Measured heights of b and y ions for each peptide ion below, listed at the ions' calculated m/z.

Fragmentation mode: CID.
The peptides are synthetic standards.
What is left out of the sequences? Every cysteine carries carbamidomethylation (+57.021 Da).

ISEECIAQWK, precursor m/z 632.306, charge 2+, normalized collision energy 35
201.123: 6.00 b2
330.166: 3.00 b3
333.192: 52.00 y2
403.205: 3.00 y6^2
459.209: 13.00 b4
461.251: 47.00 y3
467.726: 2.00 y7^2
532.288: 100.00 y4
575.763: 18.99 y9^2
619.239: 12.00 b5
645.372: 23.00 y5
732.323: 20.00 b6
803.360: 26.00 b7
805.403: 50.98 y6
931.419: 40.99 b8
934.445: 39.99 y7
1063.488: 38.99 y8
1117.498: 18.99 b9
1150.520: 26.00 y9

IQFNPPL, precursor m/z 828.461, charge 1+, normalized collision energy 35
242.150: 2.00 b2
326.207: 100.00 y3
389.218: 2.00 b3
440.250: 12.00 y4
503.261: 17.00 b4
587.319: 13.00 y5
600.314: 17.00 b5
697.367: 3.00 b6
715.377: 2.00 y6

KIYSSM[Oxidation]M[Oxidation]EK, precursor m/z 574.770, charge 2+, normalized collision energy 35
242.186: 12.00 b2
276.155: 8.00 y2
405.250: 16.00 b3
423.191: 8.00 y3
454.180: 8.00 y7^2
492.282: 12.00 b4
501.717: 16.00 b8^2
510.722: 32.01 y8^2
570.226: 8.00 y4
657.258: 12.00 y5
726.349: 12.00 b6
744.290: 36.01 y6
873.384: 12.00 b7
907.354: 100.00 y7
1002.427: 32.01 b8
1020.438: 56.01 y8

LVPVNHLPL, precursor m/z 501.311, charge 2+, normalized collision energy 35
213.160: 8.00 b2
229.155: 4.00 y2
395.235: 100.00 y7^2
435.763: 15.00 b8^2
444.769: 3.00 y8^2
479.298: 5.00 y4
660.383: 1.00 b6
773.467: 3.00 b7
789.462: 30.00 y7
870.520: 2.00 b8

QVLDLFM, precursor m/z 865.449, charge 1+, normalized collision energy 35
297.127: 4.00 y2
341.218: 9.00 b3
410.211: 2.00 y3
456.245: 33.01 b4
525.238: 3.00 y4
569.329: 66.99 b5
638.322: 15.00 y5
716.398: 100.00 b6
737.390: 3.00 y6

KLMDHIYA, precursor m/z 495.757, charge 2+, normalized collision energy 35
242.186: 2.00 b2
253.118: 42.99 y2
313.160: 3.00 b5^2
366.202: 5.00 y3
369.702: 16.00 b6^2
373.227: 3.00 b3
431.710: 1.00 y7^2
451.234: 100.00 b7^2
488.254: 4.00 b4
503.261: 3.00 y4
618.288: 4.00 y5
625.313: 24.00 b5
738.397: 71.00 b6
749.329: 8.00 y6
862.413: 13.00 y7
901.460: 1.00 b7

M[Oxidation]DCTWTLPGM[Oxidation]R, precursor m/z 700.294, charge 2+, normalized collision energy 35
263.070: 1.00 b2
379.176: 2.00 y3
423.100: 3.00 b3
476.229: 100.00 y4
524.148: 3.00 b4
569.263: 2.00 y9^2
589.313: 16.00 y5
690.360: 24.00 y6
710.227: 2.00 b5
811.275: 7.00 b6
876.440: 10.00 y7
924.359: 36.01 b7
977.487: 5.00 y8
1021.412: 2.00 b8
1137.518: 2.00 y9
1225.469: 2.00 b10

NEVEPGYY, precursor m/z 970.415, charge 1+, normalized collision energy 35
345.145: 5.00 y2
402.166: 2.00 y3
472.204: 3.00 b4
499.219: 100.00 y4
626.278: 2.00 b6
628.261: 10.00 y5
727.330: 3.00 y6
789.341: 40.99 b7

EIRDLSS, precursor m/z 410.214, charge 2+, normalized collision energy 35
193.082: 90.92 y2
314.177: 90.92 b5^2
345.693: 9.09 y6^2
357.693: 45.46 b6^2
399.235: 27.27 b3
577.294: 18.18 y5
627.346: 45.46 b5
690.378: 18.18 y6
714.378: 100.00 b6

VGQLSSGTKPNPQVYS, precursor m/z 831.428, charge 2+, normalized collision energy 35
269.113: 3.00 y2
285.156: 6.00 b3
368.182: 3.00 y3
398.240: 10.00 b4
466.745: 5.00 y8^2
485.272: 6.00 b5
496.240: 3.00 y4
572.304: 9.00 b6
583.812: 3.00 b12^2
589.296: 2.00 y11^2
593.293: 23.00 y5
629.325: 7.00 b7
647.841: 26.00 b13^2
689.354: 16.00 y13^2
697.375: 100.00 b14^2
707.336: 2.00 y6
730.373: 22.00 b8
753.383: 6.00 y14^2
778.907: 99.02 b15^2
781.894: 4.00 y15^2
804.389: 52.98 y7
858.468: 47.00 b9
932.484: 18.99 y8
955.521: 4.00 b10
1033.531: 6.00 y9
1069.564: 37.01 b11
1090.553: 17.00 y10
1166.616: 3.00 b12
1177.585: 18.01 y11
1264.617: 18.99 y12
1294.675: 15.00 b13
1377.701: 4.00 y13
1393.743: 10.00 b14

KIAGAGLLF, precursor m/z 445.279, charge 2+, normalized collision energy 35
166.086: 42.99 y1
242.186: 4.00 b2
279.170: 25.00 y2
306.197: 1.00 b7^2
313.223: 9.00 b3
362.739: 15.00 b8^2
370.245: 3.00 b4
441.282: 2.00 b5
498.303: 2.00 b6
520.313: 1.00 y5
577.334: 10.00 y6
611.388: 37.01 b7
648.372: 7.00 y7
724.472: 100.00 b8

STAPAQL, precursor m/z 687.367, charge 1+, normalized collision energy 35
260.160: 5.00 y2
331.198: 1.00 y3
428.250: 100.00 y4
499.287: 20.00 y5
556.273: 23.00 b6

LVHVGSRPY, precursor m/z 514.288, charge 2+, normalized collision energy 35
182.081: 7.00 y1
213.160: 5.00 b2
279.134: 6.00 y2
350.219: 21.00 b3
375.224: 2.00 b7^2
408.212: 100.00 y7^2
423.751: 7.00 b8^2
435.235: 2.00 y3
449.287: 15.00 b4
457.746: 10.00 y8^2
522.267: 5.00 y4
579.289: 37.01 y5
593.341: 4.00 b6
678.357: 27.00 y6
749.442: 7.00 b7
815.416: 18.01 y7
846.494: 6.00 b8

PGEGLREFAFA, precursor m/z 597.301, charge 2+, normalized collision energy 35
237.123: 18.99 y2
284.124: 13.00 b3
305.669: 3.00 b6^2
308.160: 2.00 y3
341.146: 3.00 b4
370.190: 10.00 b7^2
427.232: 2.00 y7^2
443.725: 18.01 b8^2
454.230: 3.00 b5
455.229: 2.00 y4
479.243: 52.00 b9^2
520.264: 2.00 y9^2
552.777: 100.00 b10^2
584.271: 2.00 y5
610.331: 11.00 b6
739.373: 12.00 b7
740.373: 14.00 y6
853.457: 4.00 y7
886.442: 25.00 b8
910.478: 15.00 y8
957.479: 87.99 b9
1039.521: 8.00 y9
1096.542: 11.00 y10
1104.547: 3.00 b10